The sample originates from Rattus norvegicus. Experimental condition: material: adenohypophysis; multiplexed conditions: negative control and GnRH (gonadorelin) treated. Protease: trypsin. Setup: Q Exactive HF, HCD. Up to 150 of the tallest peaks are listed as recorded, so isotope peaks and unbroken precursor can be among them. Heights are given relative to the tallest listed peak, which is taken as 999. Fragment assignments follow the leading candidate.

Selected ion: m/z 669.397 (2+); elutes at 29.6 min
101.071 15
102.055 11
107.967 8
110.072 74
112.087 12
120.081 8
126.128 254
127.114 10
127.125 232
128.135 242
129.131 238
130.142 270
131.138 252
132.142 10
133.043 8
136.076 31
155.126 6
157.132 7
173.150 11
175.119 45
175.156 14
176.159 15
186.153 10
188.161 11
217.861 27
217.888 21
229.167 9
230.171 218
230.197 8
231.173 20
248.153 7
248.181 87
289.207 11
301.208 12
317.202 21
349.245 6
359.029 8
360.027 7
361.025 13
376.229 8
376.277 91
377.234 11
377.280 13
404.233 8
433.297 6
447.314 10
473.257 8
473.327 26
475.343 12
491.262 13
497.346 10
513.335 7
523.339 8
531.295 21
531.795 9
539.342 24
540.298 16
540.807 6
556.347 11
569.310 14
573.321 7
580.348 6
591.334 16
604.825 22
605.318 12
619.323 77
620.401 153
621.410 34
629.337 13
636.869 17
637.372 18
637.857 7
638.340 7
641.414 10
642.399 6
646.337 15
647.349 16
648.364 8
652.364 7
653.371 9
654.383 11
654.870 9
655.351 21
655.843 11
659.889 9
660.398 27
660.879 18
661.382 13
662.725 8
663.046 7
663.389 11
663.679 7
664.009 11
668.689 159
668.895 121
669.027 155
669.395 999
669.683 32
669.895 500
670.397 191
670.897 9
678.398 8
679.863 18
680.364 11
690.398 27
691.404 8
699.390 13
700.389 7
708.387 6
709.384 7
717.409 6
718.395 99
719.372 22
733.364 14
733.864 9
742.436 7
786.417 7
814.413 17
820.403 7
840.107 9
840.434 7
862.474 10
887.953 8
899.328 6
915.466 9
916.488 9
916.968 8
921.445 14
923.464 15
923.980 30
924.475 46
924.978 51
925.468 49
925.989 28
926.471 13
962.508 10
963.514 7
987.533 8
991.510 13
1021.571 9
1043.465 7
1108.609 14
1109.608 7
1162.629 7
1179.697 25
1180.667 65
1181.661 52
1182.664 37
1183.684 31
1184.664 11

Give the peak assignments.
{"101.07": "immonium Q", "120.08": "immonium F", "126.13": "reporter", "127.13": "reporter", "128.14": "reporter", "129.13": "reporter", "130.14": "reporter", "131.14": "reporter", "132.14": "reporter isotope", "230.17": "cleaved tag", "231.17": "cleaved tag isotope", "289.21": "a1", "317.20": "b1", "376.28": "y1", "377.28": "y1 isotope", "404.23": "b2", "473.26": "b3-H2O", "491.26": "b3", "523.34": "y2", "619.32": "b4", "620.40": "y3", "621.41": "y3 isotope", "660.40": "parent-H2O(2+)", "660.88": "parent-NH3(2+)", "661.38": "parent-NH3(2+) isotope", "669.40": "parent(2+)", "669.90": "parent(2+) isotope", "670.40": "parent(2+) 2nd isotope", "670.90": "parent(2+) 3rd isotope", "690.40": "a5", "691.40": "a5 isotope", "718.40": "b5", "962.51": "b7", "963.51": "b7 isotope", "1021.57": "y7"}

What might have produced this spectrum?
{"(+229.16)-SSSQVPFK(+229.16)": "firm"}

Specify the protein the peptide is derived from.
Tyrosine-protein phosphatase non-receptor type 13 (Ptpn13, G3V9S3), residues 1056 to 1063.

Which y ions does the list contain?
y1, y2, y3 and y7.